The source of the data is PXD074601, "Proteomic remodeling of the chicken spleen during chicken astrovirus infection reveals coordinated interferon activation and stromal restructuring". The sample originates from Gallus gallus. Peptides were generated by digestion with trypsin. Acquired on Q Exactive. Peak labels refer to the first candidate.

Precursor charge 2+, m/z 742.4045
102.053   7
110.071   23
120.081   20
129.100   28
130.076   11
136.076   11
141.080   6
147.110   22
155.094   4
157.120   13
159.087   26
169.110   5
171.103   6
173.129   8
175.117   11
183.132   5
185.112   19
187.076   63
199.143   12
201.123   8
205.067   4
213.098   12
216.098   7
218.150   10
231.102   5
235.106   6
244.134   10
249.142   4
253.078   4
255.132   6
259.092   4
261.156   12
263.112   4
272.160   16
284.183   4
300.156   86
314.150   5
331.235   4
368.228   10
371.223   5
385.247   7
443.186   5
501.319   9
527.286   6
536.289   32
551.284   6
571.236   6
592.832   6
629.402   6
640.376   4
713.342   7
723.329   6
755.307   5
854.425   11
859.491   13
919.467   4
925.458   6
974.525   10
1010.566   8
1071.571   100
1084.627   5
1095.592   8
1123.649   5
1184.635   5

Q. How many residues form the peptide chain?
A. 14 amino acid residues.

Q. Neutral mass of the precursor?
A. 1482.794 Da [(m/z − 1.00728) × 2].

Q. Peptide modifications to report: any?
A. No, there is none to report.

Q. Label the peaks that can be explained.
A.
147.110,y1
218.150,y2
331.235,y3
629.402,y6
859.491,y8
974.525,y9
1071.571,y10
536.289,y10 2+
592.832,y11 2+
300.156,b3
201.123,y2-NH3
527.286,y10-H2O 2+
640.376,y12-H2O 2+
272.160,a3
571.236,int. PDTEQ

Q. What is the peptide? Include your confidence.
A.
1. GELLPDTEQGLIAK [99%]

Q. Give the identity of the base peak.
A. You are looking at y10 at m/z 1071.571, which corresponds to the last 10 residues (PDTEQGLIAK), charge 1+.

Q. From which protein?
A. Endoglin (ENG, A0A8V1A786), residues 446 to 459 (shared; other genes: 1).